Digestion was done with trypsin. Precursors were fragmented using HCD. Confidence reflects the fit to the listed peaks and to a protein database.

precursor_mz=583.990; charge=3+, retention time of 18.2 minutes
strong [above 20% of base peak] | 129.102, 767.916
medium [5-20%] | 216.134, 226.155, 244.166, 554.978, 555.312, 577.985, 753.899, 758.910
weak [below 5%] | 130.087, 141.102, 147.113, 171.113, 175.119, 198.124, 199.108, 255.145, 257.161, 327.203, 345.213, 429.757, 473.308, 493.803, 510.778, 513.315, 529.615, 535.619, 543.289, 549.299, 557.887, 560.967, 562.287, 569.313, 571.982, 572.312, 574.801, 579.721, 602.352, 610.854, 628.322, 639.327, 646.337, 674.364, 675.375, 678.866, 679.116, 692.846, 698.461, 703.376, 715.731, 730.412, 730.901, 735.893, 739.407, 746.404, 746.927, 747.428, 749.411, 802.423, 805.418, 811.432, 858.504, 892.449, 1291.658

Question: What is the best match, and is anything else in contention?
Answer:
- SKGQESFKKQEKTPK (prob. 0.99)

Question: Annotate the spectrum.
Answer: 147.11 = y1 +K, 244.17 = y2 +P, 345.21 = y3 +T, 473.31 = y4 +K, 602.35 = y5 +E, 730.41 = y6 +Q, 858.50 = y7 +K, 429.76 = y7++, 493.80 = y8++ +K, 610.85 = y10++ +SF, 675.38 = y11++ +E, 739.41 = y12++ +Q, 767.92 = y13++ +G, 554.98 = y14+++ +K, 216.13 = b2 +SK, 892.45 = b8, 510.78 = b9++ +K, 574.80 = b10++ +Q, 639.33 = b11++ +E, 703.38 = b12++ +K, 753.90 = b13++ +T, 802.42 = b14++ +P, 129.10 = y1-H2O, 130.09 = y1-NH3, 226.16 = y2-H2O, 327.20 = y3-H2O, 758.91 = y13-H2O++, 198.12 = b2-H2O, 199.11 = b2-NH3, 255.15 = b3-H2O, 577.99 = prec-H2O+++, 257.16 = int(KQ), 555.31 = y14+++ M+1